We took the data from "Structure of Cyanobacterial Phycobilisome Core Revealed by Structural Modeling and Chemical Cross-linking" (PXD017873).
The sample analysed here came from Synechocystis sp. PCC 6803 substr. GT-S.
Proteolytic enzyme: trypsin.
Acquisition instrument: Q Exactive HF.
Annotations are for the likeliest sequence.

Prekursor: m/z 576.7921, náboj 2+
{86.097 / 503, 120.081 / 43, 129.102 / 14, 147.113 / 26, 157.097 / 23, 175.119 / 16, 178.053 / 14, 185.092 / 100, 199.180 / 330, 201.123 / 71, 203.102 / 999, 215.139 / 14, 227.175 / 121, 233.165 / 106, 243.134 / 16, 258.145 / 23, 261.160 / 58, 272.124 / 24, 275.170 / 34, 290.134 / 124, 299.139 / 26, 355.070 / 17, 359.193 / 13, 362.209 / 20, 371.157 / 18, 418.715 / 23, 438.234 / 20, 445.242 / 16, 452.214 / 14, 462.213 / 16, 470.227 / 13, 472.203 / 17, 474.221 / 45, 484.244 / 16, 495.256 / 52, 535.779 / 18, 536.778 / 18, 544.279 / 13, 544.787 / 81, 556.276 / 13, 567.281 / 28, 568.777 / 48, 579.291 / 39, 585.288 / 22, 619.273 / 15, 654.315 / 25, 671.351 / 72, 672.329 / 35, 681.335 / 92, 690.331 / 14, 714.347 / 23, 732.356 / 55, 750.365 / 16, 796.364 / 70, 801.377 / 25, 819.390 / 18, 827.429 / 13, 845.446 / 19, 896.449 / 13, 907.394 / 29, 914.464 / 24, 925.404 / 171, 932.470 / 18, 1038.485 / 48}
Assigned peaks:
| m/z | ion |
|---|---|
| 203.102 | y2 +PS |
| 290.134 | y3 +S |
| 690.331 | y7 |
| 261.160 | b2 +IF |
| 362.209 | b3 +T |
| 750.365 | b7 |
| 185.092 | y2-H2O |
| 272.124 | y3-H2O |
| 445.242 | b4-H2O |
| 732.356 | b7-H2O |
| 845.446 | b8-H2O |
| 932.470 | b9-H2O |
| 233.165 | a2 |
| 201.123 | internal-LS |
| 215.139 | internal-TL |
| 359.193 | internal-GTLS |
| 86.097 | imm. L/I |
| 120.081 | imm. F |
Assignment: IFTTEGTLSPS
Posterior probability: 0.99
Modified residues: none
Monoisotopic mass: 1151.5710 Da
Share of listed intensity explained: 54%
Backbone bonds with an ion: 6 of 10
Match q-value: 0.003
Protein match: Photosystem I-associated linker protein CpcL (cpcL, P74625)
Taxon: Synechocystis sp.
Measured neutral mass: 1151.570 Da
Peptide ends: one end was not made by the enzyme